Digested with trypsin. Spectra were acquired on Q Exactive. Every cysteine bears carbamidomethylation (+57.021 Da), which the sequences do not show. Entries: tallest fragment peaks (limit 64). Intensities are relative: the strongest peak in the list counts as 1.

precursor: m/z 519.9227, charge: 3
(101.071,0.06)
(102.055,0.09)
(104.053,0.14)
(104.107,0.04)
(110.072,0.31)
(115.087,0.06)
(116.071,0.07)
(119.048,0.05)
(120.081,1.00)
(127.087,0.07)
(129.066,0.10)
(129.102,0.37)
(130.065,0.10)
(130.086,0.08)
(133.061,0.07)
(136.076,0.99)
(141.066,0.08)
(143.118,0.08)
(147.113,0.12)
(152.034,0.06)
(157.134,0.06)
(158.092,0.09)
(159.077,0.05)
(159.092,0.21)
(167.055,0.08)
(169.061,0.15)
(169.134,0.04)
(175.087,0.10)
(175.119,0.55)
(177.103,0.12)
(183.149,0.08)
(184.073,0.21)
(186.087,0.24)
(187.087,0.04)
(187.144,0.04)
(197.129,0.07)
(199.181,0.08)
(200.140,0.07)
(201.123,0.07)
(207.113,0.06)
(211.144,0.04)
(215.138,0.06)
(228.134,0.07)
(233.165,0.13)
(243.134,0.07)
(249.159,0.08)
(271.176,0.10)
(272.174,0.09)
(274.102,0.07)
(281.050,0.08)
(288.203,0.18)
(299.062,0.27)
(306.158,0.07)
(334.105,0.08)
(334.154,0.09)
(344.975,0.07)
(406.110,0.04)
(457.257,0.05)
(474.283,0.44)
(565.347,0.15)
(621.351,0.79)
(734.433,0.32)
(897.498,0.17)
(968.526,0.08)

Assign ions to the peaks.
m/z 175.119: y1
m/z 288.203: y2
m/z 474.283: y3
m/z 621.351: y4
m/z 734.433: y5
m/z 897.498: y6
m/z 968.526: y7
m/z 186.087: b2
m/z 271.176: y2-NH3
m/z 457.257: y3-NH3
m/z 169.061: b2-NH3
m/z 158.092: a2
m/z 274.102: int. SDA
m/z 306.158: int. FW-CO
m/z 334.105: int. MSD
m/z 334.154: int. FW
m/z 101.071: Q immonium
m/z 104.053: M immonium
m/z 120.081: F immonium
m/z 136.076: Y immonium
m/z 159.092: W immonium

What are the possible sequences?
GQMSDAAYLFWIR (0.99)

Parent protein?
Presequence protease, mitochondrial (cym-1, Q7S7C0), residues 199 to 211.

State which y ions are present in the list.
y1, y2, y3, y4, y5, y6 and y7.

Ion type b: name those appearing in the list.
b2.

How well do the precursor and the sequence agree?
Using the theoretical m/z of 519.9221, one obtains an error of +1.1 ppm.